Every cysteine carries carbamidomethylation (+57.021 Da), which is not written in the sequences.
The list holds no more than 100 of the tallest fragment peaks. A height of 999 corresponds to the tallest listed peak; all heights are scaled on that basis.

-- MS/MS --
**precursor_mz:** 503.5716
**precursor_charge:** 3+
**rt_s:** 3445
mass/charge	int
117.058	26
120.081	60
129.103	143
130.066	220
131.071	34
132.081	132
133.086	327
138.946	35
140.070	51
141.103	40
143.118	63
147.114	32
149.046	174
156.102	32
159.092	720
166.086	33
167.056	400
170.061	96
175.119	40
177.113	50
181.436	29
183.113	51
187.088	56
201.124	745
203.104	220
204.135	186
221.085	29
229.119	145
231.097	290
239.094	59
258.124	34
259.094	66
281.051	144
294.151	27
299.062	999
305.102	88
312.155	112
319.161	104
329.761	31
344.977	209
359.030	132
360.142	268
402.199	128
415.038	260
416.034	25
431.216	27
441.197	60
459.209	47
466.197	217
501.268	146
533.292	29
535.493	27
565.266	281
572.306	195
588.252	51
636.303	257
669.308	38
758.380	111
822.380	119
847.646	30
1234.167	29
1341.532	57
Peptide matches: {"DLTEEVWAVM[Oxidation]DGK": 0.99}
Modifications: oxidation on M10
Chemical formula: C65H101N15O24S
Calculated monoisotopic mass: 1507.6865 Da
Error: +4.3 ppm
Matched intensity: 47%
Taxon: Sordaria macrospora
Fragment assignments: y1-H2O+ = 129.103, y1+ = 147.114, imm. W = 159.092, a2+ = 201.124, y2+ = 204.135, b2+ = 229.119, b3-H2O+ = 312.155, y3+ = 319.161, internal-TEE = 360.142, y4-CH4SO+ = 402.199, a4+ = 431.216, b4-H2O+ = 441.197, b4+ = 459.209, y4+ = 466.197, y5-CH4SO+ = 501.268, y5+ = 565.266, y6-CH4SO+ = 572.306, b5+ = 588.252, y6+ = 636.303, b6-H2O+ = 669.308, y7-CH4SO+ = 758.380, y7+ = 822.380

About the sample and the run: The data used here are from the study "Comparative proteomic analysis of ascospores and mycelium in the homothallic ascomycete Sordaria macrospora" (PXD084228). This one is from Sordaria macrospora. Enzyme used for proteolysis: trypsin. Which instrument and fragmentation? Q Exactive HF and HCD.